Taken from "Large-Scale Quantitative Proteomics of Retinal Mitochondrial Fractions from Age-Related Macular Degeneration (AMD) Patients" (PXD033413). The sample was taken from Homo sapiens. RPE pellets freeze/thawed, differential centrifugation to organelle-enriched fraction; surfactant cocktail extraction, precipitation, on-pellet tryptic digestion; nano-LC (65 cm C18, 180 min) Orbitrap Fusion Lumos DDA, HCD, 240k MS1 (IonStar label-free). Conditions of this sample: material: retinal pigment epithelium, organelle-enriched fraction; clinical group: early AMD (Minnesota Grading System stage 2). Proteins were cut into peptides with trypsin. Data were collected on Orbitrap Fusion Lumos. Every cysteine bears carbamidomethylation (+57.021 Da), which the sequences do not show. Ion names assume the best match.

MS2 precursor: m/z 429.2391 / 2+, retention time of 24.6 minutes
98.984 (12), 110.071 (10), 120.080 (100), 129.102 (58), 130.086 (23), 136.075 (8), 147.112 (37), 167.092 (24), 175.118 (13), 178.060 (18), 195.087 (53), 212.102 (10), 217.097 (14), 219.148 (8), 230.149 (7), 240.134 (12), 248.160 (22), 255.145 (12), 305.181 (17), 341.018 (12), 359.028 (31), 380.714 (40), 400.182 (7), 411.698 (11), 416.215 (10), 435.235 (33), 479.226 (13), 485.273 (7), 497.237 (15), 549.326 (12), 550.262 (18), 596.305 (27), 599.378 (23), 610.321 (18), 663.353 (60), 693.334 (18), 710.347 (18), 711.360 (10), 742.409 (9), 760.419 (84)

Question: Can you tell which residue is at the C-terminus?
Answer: Lysine, K.

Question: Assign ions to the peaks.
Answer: y1 147.112, y2 248.160, y5 549.326, y7 760.419, y7++ 380.714, b5 497.237, b6 610.321, b7 711.360, y1-H2O 129.102, y1-NH3 130.086, y2-H2O 230.149, y7-H2O 742.409, b5-H2O 479.226, int PNST 400.182, int NSTL 416.215

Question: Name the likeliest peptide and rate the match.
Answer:
1. PPNSTLTK | 0.99